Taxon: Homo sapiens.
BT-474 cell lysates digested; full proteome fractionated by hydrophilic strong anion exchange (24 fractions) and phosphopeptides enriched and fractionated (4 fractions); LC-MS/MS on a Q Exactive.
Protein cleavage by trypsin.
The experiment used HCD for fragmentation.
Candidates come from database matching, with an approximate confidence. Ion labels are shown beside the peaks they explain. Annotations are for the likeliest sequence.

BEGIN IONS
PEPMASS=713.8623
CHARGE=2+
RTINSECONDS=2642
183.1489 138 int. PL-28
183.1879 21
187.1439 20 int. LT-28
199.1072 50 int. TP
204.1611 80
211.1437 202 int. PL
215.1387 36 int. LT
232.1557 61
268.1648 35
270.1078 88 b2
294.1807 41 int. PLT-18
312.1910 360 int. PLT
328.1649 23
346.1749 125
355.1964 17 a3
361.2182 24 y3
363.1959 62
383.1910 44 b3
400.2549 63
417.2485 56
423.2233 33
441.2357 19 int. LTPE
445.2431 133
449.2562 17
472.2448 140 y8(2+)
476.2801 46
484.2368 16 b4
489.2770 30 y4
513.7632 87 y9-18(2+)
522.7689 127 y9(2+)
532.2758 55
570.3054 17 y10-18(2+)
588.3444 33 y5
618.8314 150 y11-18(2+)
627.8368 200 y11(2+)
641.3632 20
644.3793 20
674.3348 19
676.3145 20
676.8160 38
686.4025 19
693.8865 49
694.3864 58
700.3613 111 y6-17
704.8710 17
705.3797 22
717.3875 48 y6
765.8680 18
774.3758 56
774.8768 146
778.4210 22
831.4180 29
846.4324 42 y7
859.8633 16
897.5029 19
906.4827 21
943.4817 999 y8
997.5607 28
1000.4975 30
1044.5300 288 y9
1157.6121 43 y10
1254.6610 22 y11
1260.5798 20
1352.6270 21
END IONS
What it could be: {"[+43.0058]-EPLTPEEVQSVR": "99%"}
Chemical formula: C60H99N17O23; Monoisotopic mass: 1425.7100 Da; Explained intensity: 69%; Bond coverage: 9 of 11; Source protein: Anamorsin (CIAPIN1, Q6FI81); Residues: 133-144; Precursor neutral mass: 1425.710 Da; Order not fixed by the main ion series: S10-R12